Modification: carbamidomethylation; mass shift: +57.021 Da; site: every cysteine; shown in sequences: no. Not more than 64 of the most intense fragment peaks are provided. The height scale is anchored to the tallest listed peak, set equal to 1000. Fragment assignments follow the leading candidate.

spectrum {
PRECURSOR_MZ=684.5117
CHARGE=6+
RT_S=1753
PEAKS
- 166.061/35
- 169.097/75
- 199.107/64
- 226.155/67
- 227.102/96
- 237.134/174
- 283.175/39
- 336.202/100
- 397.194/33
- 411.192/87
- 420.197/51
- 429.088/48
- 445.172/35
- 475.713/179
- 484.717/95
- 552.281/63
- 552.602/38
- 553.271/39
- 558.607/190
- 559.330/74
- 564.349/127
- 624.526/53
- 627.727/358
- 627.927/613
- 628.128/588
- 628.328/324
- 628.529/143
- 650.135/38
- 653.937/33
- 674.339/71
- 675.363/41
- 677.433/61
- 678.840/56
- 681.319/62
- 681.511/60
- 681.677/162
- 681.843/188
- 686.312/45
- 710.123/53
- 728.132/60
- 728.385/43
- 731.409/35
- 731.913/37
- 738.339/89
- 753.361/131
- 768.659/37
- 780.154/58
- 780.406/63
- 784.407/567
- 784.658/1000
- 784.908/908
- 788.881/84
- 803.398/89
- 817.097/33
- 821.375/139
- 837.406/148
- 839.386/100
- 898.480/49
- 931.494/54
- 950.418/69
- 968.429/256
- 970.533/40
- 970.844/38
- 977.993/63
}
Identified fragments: y5 = 559.330 | y7 +ED = 803.398 | y8 +K = 931.494 | y14++ = 753.361 | y15++ +A = 788.881 | y16++ +P = 837.406 | y16+++ = 558.607 | y19++ +PAL = 977.993 | y24+++ = 817.097 | b2 +VH = 237.134 | b3 +V = 336.202 | b5 +SE = 552.281 | b6 +E = 681.319 | b7 +G = 738.339 | b8 +T = 839.386 | b8++ = 420.197 | b9 +E = 968.429 | b9++ = 484.717 | b8-H2O = 821.375 | b8-H2O++ = 411.192 | b9-H2O = 950.418 | b9-H2O++ = 475.713 | p-H2O^6 = 681.511 | p-NH3^6 = 681.677 | internal-GPK = 283.175 | internal-PEAM[Oxidation] = 445.172 | internal-PEAM[Oxidation]LQ = 686.312 | p-NH3^6 iso1 = 681.843
Top candidate: VHVSEEGTEPEAM[Oxidation]LQVLGPKPALPAGTEDTAKEDAANRK
Match probability: 0.90
Elemental formula: C174H285N49O63S; Precursor mass error: -1.4 ppm; Bonds covered: 15 of 38; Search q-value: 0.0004

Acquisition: Digestion was done with trypsin. Fragmented by HCD.